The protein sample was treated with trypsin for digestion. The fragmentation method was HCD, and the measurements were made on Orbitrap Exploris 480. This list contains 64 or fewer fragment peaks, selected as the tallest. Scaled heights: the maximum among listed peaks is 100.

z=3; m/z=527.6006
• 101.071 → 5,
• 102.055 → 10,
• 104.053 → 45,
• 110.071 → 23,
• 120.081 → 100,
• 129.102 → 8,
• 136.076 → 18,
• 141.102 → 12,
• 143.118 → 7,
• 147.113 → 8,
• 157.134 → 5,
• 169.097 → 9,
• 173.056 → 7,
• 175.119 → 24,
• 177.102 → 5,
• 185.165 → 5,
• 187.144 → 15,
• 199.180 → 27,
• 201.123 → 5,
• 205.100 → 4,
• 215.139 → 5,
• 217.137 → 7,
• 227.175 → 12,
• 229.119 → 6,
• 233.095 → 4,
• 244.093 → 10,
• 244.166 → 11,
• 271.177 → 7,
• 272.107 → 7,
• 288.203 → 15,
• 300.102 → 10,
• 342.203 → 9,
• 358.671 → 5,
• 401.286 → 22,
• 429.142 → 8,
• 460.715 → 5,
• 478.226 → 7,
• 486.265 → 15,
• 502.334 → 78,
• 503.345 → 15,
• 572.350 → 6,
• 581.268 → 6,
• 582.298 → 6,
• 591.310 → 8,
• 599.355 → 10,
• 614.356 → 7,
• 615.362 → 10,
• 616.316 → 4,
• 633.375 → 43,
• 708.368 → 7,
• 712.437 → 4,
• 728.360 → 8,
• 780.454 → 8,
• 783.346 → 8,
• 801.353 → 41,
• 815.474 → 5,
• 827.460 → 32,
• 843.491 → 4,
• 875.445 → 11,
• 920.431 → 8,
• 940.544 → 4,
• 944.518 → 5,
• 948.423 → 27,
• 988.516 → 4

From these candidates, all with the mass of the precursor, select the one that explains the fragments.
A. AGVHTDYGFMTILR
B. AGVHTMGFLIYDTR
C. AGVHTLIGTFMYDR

Option: A; peptide: AGVHTDYGFMTILR. Matching the b and y ions to the spectrum gives 8 for A, 1 for B and 1 for C.

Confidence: 0.99
Interpreted peaks: {"120.081": "imm. F", "502.334": "y4", "104.053": "imm. M", "633.375": "y5", "801.353": "b8", "948.423": "b9", "175.119": "y1", "110.071": "imm. H", "401.286": "y3", "136.076": "imm. Y", "187.144": "internal TI-CO", "288.203": "y2", "615.362": "y5-H2O", "783.346": "b8-H2O", "920.431": "a9", "271.177": "y2-NH3", "581.268": "b6", "215.139": "internal TI", "101.071": "a2", "233.095": "internal MT", "205.100": "internal MT-CO"}
Probable co-eluting peptide: LLDLLGNAPK (2+), giving y1 147.113, b2 227.175, y2 244.166, b3 342.203, y5 486.265, y6 599.355, y7 712.437, y8 827.460, y9 940.544